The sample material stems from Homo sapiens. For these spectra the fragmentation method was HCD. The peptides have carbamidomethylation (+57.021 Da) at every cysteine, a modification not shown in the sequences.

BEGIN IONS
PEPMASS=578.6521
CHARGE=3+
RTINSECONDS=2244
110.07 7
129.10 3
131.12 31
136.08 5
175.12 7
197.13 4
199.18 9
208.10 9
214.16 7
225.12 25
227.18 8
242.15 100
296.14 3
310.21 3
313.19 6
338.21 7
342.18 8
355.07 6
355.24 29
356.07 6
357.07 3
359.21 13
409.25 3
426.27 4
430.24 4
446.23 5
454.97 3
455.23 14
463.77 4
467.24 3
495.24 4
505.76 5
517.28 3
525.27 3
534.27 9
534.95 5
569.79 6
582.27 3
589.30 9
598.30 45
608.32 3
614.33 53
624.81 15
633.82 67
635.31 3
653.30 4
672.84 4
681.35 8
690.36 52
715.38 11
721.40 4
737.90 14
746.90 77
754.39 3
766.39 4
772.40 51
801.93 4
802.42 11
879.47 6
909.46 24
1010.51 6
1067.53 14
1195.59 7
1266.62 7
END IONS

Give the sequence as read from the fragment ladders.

The precursor sits at m/z 578.6521 with charge 3+, so the neutral mass is 1732.934 Da.

The y ions, taken from the C-terminus, build up from water plus a proton (19.018):
y1 175.12: +156.10 = R
y3 359.21: +184.09 = tentatively P + S, order unknown
y4 430.24: +71.03 = A
y5 517.28: +87.04 = S
y6 614.33: +97.05 = P
y7 715.38: +101.05 = T
y8 772.40: +57.02 = G
y9 909.46: +137.06 = H
y10 1010.51: +101.05 = T
y11 1067.53: +57.02 = G
y? 1195.59: +128.06 = tentatively Q, or A + G, order unknown
y? 1266.62: +71.03 = A
Last y ion to MH+: 467.32 = a stretch that the mass alone does not identify

b ladder from the N-terminus, baseline proton = 1.007:
b2 242.15: +241.14 = tentatively L/I + Q, order unknown
b3 355.24: +113.09 = L/I

The complement of y 1266.62 lies 113.09 from b 355.24: L/I

The steps fix [gap 241.14]LLA[gap 128.06]GTHGTPSA[gap 184.09]R, where a mass stands for residues that they leave open. I and L are not distinguished.

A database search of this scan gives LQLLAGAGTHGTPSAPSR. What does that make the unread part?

241.14 Da is LQ, whose residues add up to 241.143.
128.06 Da is GA, whose residues add up to 128.059.
184.09 Da is PS, whose residues add up to 184.085.
The whole peptide comes to 1732.922 Da, against 1732.934 measured.

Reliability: 0.99
Matched peaks: 110.07 is imm H, 175.12 is y1, 199.18 is LL-28 internal, 214.16 is a2, 225.12 is b2-17, 227.18 is LL internal, 242.15 is b2, 296.14 is GTH internal, 313.19 is LAGA internal, 338.21 is b3-17, 342.18 is y3-17, 355.24 is b3, 359.21 is y3, 426.27 is QLLA internal, 430.24 is y4, 446.23 is y9-18^2+, 455.23 is y9^2+, 505.76 is y10^2+, 517.28 is y5, 525.27 is y11-18^2+, 534.27 is y11^2+, 569.79 is y12^2+, 589.30 is y13-18^2+, 598.30 is y13^2+, 614.33 is y6, 624.81 is y14-18^2+, 633.82 is y14^2+, 681.35 is y15-18^2+, 690.36 is y15^2+, 715.38 is y7, 737.90 is y16-18^2+, 746.90 is y16^2+, 754.39 is y8-18, 772.40 is y8, 801.93 is y17-18^2+, 802.42 is y17-17^2+, 909.46 is y9, 1010.51 is y10, 1067.53 is y11, 1195.59 is y13, 1266.62 is y14